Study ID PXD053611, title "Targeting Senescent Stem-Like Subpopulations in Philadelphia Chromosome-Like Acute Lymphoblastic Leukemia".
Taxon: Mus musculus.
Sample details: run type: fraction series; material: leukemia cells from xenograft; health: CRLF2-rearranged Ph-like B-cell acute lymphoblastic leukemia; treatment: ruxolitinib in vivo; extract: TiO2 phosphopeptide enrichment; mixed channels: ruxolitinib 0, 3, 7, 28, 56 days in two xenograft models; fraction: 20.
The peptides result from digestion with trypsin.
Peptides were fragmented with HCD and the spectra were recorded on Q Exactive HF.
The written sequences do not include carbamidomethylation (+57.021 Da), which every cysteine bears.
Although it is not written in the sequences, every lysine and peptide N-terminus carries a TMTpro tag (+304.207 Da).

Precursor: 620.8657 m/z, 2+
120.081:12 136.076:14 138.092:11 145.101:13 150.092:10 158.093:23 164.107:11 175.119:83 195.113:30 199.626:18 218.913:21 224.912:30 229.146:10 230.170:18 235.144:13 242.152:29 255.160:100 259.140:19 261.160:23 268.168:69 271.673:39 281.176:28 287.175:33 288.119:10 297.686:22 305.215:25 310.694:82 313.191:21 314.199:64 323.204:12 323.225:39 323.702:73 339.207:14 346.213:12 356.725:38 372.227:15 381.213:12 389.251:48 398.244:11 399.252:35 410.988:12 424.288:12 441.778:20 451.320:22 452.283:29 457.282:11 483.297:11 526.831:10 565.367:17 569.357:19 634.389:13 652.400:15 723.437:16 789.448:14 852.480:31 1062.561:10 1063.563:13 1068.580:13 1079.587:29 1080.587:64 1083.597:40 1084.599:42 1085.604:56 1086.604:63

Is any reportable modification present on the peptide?
No, nothing to report.

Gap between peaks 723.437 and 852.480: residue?
Observed 129.043, residue mass 129.043, matched to glutamate (E).

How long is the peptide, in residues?
8 residues in total.

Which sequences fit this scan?
#1 FLSAELTR 0.99

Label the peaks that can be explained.
175.12: y1
389.25: y3
852.48: b5
452.28: b1
305.22: tag ion
158.09: y1-NH3
259.14: y2-NH3
565.37: b2
723.44: b4
372.23: y3-NH3
652.40: b3
789.45: y7
634.39: b3-H2O
424.29: a1
120.08: immonium F

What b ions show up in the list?
b1, b2, b3, b4 and b5.

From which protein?
Transmembrane anterior posterior transformation protein 1 (Tapt1, Q4VBD2), residues 70 to 77.

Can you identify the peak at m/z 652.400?
m/z: 652.400 | Ion: b3 | Description: the first 3 residues (FLS), charge 1+

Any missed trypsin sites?
None were missed.